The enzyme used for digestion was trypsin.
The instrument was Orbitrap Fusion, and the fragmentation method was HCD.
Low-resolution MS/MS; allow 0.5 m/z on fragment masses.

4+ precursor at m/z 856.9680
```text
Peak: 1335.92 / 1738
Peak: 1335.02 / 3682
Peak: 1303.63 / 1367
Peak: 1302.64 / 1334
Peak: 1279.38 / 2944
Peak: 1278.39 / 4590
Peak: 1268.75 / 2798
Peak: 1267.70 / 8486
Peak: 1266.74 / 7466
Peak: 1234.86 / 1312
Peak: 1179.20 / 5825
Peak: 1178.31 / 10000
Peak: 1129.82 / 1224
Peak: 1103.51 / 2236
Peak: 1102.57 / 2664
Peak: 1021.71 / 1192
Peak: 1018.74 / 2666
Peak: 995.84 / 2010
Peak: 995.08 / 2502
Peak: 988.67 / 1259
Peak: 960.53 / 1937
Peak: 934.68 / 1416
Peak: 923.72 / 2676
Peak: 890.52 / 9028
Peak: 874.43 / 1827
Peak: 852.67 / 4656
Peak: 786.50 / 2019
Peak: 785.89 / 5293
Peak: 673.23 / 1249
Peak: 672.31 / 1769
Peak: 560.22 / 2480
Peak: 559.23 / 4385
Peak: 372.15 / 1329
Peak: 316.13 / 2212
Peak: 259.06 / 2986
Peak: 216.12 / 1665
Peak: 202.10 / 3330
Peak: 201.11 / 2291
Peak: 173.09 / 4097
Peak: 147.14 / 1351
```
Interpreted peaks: y1 +K = 147.14, y17+++ = 672.31, y19++ +PF = 1129.82, y20++ +P = 1178.31, y20+++ = 785.89, y21++ +L = 1234.86, y22++ +S = 1278.39, y23++ +I = 1335.02, y23+++ = 890.52, y26+++ +SQV = 995.08, y27+++ +A = 1018.74, b2 +NS = 202.10, b3 +G = 259.06, b4 +L = 372.15
Candidates:
* NSGLASQVISLPPFQVDLSRRELSINDEVIK (prob. 90%)
Modifications: none
Molecular formula: C150H250N42O49
Calculated monoisotopic mass: 3423.8362 Da
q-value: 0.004
Measured neutral mass: 3423.843 Da
Order taken from the database: N1-S2, S6-V8, P13-F14, Q15-I30